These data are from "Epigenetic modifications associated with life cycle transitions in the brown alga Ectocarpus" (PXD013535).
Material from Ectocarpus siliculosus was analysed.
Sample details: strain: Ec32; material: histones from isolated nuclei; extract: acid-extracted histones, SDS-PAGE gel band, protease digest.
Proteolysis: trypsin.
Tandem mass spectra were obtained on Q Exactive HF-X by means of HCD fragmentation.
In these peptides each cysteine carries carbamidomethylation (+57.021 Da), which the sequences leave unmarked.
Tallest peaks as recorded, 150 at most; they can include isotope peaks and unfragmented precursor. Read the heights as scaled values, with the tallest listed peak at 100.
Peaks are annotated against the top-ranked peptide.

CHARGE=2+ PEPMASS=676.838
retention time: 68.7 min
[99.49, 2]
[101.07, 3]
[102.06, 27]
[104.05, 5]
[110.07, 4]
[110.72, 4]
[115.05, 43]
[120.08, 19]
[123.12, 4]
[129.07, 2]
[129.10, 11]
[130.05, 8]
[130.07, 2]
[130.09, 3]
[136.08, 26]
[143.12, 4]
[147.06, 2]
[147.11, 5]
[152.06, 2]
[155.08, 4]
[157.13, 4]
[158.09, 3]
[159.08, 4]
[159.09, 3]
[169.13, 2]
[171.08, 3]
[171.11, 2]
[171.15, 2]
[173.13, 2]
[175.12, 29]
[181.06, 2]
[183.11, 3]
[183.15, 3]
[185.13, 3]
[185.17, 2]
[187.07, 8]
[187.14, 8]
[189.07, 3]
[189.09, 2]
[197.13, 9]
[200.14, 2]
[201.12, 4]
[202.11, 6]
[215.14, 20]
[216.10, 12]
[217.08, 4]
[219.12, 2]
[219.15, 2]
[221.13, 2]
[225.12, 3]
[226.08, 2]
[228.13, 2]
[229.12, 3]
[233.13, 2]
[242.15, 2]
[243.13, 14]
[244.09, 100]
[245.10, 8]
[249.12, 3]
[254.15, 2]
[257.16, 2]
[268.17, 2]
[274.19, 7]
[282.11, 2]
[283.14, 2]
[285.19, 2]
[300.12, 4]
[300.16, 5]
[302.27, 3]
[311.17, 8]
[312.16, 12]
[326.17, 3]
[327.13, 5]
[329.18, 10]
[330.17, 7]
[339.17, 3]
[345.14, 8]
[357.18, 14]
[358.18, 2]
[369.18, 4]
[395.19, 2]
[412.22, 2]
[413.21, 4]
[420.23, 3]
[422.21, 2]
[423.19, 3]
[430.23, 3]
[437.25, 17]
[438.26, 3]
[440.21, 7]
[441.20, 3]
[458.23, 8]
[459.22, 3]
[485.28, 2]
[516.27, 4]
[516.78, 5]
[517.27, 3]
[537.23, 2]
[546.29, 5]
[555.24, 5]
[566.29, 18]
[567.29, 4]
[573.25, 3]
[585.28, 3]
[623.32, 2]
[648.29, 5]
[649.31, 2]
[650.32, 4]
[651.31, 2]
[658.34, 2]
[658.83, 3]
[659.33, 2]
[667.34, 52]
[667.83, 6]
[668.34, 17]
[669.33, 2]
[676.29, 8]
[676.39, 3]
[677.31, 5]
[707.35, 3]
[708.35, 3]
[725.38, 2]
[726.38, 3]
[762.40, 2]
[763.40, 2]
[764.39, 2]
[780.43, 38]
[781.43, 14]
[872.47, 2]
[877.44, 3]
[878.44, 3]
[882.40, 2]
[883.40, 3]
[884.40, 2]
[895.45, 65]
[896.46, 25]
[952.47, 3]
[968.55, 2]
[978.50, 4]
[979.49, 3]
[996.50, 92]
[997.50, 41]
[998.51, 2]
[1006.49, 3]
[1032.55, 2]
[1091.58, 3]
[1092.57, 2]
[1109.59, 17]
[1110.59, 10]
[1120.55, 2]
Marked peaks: 175.12 (y1), 274.19 (y2), 437.25 (y3), 566.29 (y4), 667.34 (y5), 780.43 (y6), 895.45 (y7), 996.50 (y8), 1109.59 (y9), 115.05 (b2), 244.09 (b3), 357.18 (b4), 458.23 (b5), 573.25 (b6), 158.09 (y1-NH3), 257.16 (y2-NH3), 420.23 (y3-NH3), 650.32 (y5-NH3), 877.44 (y7-H2O), 978.50 (y8-H2O), 1091.58 (y9-H2O), 1092.57 (y9-NH3), 546.29 (y9-H2O(2+)), 226.08 (b3-H2O), 339.17 (b4-H2O), 440.21 (b5-H2O), 555.24 (b6-H2O), 216.10 (a3), 329.18 (a4), 430.23 (a5), 667.83 (p-H2O(2+)), 159.08 (internal GE-CO), 187.07 (internal GE), 187.14 (internal LT-CO), 189.09 (internal TD-CO), 197.13 (internal LT-H2O), 201.12 (internal DL-CO), 215.14 (internal LT), 217.08 (internal TD), 225.12 (internal EL-H2O), 229.12 (internal DL), 243.13 (internal EL), 300.16 (internal GEL), 312.16 (internal LTD-H2O), 330.17 (internal LTD), 102.06 (imm. E), 136.08 (imm. Y), 245.10 (b3 M+1), 358.18 (b4 M+1), 438.26 (y3 M+1), 668.34 (y5 M+1), 781.43 (y6 M+1), 896.46 (y7 M+1), 979.49 (y8-H2O M+1), 997.50 (y8 M+1), 998.51 (y8 M+2), 1110.59 (y9 M+1)
Ranked matches:
- GGELTDLTEYVR, probability 99%
PTMs: none
Theoretical neutral mass: 1351.6620 Da
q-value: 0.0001
Residues the ladder does not order: none